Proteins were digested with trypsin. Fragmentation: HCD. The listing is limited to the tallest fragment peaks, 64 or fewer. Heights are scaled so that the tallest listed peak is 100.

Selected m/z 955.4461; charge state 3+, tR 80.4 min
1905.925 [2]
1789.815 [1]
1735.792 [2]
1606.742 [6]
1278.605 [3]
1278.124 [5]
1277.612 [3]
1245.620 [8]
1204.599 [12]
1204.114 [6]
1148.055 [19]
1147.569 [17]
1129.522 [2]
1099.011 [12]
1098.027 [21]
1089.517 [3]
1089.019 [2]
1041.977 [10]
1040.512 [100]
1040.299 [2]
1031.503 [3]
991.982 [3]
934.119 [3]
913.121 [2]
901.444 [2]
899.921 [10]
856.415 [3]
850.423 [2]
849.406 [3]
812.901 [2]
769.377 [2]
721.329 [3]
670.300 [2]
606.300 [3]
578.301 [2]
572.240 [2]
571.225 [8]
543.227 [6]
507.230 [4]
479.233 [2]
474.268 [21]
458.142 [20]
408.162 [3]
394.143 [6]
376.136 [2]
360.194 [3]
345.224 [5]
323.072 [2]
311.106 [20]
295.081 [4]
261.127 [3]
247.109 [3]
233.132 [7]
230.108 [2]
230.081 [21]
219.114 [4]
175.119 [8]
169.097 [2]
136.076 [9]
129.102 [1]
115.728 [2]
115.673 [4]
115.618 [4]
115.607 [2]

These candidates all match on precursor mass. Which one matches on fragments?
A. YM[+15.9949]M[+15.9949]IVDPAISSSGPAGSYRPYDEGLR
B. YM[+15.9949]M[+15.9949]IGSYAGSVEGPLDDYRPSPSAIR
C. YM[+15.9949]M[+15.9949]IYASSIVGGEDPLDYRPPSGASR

Option A. Matched ions (b and y): 18 for A, 7 for B and 7 for C.

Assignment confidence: 0.99
Labelled peaks: y1 (175.12), y3 (345.22), y4 (474.27), y7 (849.41), y14 2+ (769.38), y15 2+ (812.90), y16 2+ (856.42), y17 2+ (899.92), y19 2+ (991.98), y20 2+ (1040.51), y21 2+ (1098.03), y22 2+ (1147.57), y23 2+ (1204.11), y24 2+ (1277.61), b2 (311.11), b3 (458.14), b4 (571.23), b5 (670.30), y15-H2O (1606.74), y20-H2O 2+ (1031.50), y21-H2O 2+ (1089.02), y21-NH3 2+ (1089.52), y24-CH4SO 2+ (1245.62), b2-CH4SO (247.11), b3-CH4SO (394.14), b4-CH4SO (507.23), b5-CH4SO (606.30), b21-H2O 2+ (1129.52), a4 (543.23), parent-CH4SO 3+ (934.12), internal PA (169.10), internal M[+15.9949]I-CO (233.13), internal M[+15.9949]I (261.13), internal M[+15.9949]M[+15.9949] (295.08), internal M[+15.9949]IV (360.19), internal M[+15.9949]M[+15.9949]I (408.16), imm(Y) (136.08), y24 2+ iso1 (1278.12)